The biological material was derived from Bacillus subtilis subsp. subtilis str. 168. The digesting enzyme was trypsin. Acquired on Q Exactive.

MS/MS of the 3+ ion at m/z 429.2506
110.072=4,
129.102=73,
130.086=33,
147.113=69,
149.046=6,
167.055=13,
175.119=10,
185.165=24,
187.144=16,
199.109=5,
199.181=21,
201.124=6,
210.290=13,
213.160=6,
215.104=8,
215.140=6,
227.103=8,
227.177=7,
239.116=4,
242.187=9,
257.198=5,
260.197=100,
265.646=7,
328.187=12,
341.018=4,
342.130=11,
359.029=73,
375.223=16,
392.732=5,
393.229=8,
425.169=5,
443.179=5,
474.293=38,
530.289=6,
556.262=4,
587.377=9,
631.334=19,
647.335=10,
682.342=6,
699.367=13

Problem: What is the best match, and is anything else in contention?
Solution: KKPEDTIVDIK [high, 99%]

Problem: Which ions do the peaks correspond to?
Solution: b2(2+) at 129.102 | y1-NH3 at 130.086 | y1 at 147.113 | internal-IV-CO at 185.165 | internal-TI-CO at 187.144 | internal-PE-CO at 199.109 | internal-IV at 213.160 | internal-VD at 215.104 | internal-TI at 215.140 | internal-PE at 227.103 | y2-H2O at 242.187 | b2 at 257.198 | y2 at 260.197 | internal-IVD at 328.187 | internal-PED at 342.130 | y3 at 375.223 | internal-PEDT at 443.179 | y4 at 474.293 | internal-PEDTI at 556.262 | y5 at 587.377 | b6-NH3 at 682.342 | b6 at 699.367

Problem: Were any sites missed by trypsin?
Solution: 1: after K1.

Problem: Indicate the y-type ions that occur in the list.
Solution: y1, y2, y3, y4 and y5.